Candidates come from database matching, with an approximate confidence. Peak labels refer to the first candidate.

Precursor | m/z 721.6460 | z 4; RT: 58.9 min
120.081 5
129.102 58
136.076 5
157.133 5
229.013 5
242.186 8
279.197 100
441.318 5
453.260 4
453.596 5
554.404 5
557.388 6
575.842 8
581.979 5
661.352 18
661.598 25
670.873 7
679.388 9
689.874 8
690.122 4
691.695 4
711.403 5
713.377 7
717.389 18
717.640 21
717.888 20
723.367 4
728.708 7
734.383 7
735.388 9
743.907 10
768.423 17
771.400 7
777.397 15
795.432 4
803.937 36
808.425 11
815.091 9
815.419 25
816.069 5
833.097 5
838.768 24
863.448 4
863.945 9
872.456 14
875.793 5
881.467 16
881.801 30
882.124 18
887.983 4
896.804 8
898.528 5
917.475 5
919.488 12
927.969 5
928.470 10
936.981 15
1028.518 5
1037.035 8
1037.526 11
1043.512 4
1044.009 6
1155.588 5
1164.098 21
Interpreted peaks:
y4	557.388
y4^2+	279.197
y12^2+	679.388
y12^3+	453.260
y13^2+	743.907
y14^2+	808.425
y15^2+	872.456
y15^3+	581.979
y16^2+	936.981
y18^2+	1037.035
y18^3+	691.695
y19^3+	734.383
y20^3+	777.397
y21^3+	815.091
y22^3+	838.768
y23^3+	881.467
y23^4+	661.352
b2	242.186
b4	441.318
b5	554.404
b8	898.528
b21^2+	1164.098
y12-NH3^2+	670.873
y13-NH3^2+	735.388
y15-H2O^2+	863.448
y15-NH3^2+	863.945
y16-H2O^2+	927.969
y16-NH3^2+	928.470
y18-NH3^2+	1028.518
b21-NH3^2+	1155.588
precursor-NH3^4+	717.389
y12^3+ isotope	453.596
y23^4+ isotope	661.598
precursor-NH3^4+ isotope	717.640
precursor-NH3^4+ 2nd isotope	717.888
y23^3+ isotope	881.801
Best candidate: KLKAIEQSIEQEEGLNRSSADLRIR 99%
Molecular formula: C121H211N39O42; Theoretical neutral mass: 2882.5574 Da; Mass error: -0.9 ppm; Intensity explained: 62%; Cleavages seen: 13 of 24; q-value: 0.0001; Source protein: Syntaxin-1B (STX1B, P61266); Location: 91-115; Protein's organism: Homo sapiens; Order not fixed by the main ion series: K1-L2, G14-D21, L22-R25

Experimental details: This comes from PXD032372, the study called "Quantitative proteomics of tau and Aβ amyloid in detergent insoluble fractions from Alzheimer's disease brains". In terms of species, the sample is from Homo sapiens. The proteins had been digested by Lys-N. Fragment spectra were generated by HCD and measured on Orbitrap Eclipse.